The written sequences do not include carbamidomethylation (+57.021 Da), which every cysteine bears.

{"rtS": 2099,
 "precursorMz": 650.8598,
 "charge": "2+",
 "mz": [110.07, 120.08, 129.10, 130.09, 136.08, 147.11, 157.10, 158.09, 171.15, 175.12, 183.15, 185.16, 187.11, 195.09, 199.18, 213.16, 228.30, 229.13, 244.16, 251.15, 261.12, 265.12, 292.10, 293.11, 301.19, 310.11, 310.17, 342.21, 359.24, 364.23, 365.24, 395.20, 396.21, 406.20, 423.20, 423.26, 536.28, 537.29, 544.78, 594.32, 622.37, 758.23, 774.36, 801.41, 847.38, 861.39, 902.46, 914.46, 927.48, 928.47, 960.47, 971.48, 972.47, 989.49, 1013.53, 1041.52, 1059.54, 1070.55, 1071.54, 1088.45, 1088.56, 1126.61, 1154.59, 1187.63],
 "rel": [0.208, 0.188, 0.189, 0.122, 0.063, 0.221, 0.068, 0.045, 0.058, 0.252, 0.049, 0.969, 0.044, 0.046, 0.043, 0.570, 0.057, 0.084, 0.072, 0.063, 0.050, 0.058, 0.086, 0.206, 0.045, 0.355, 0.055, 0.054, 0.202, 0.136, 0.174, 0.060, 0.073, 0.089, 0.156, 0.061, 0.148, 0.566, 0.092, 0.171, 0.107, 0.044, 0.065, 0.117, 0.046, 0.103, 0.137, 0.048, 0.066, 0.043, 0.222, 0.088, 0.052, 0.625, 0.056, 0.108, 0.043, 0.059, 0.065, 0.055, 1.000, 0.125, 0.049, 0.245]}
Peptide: IVVSTYLENLK with a sodium ion in place of a proton (+21.982 Da) (unlocalised)
Match probability: 90%
Neutral mass: 1299.705 Da
Ions assigned:
129.10 y1-H2O+
130.09 y1-NH3+
136.08 Imm-Y
147.11 y1+
185.16 a2+
187.11 int. VS
213.16 b2+
265.12 int. TY
544.78 y9++
594.32 y10++
801.41 y6+
902.46 y7+
927.48 b8+
971.48 y8-H2O+
972.47 y8-NH3+
989.49 y8+
1013.53 a9+
1041.52 b9+
1070.55 y9-H2O+
1071.54 y9-H2O+ isotope
1088.56 y9+
1187.63 y10+

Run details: Digestion of the proteins employed trypsin. The mass spectrometer used for acquisition was Q Exactive.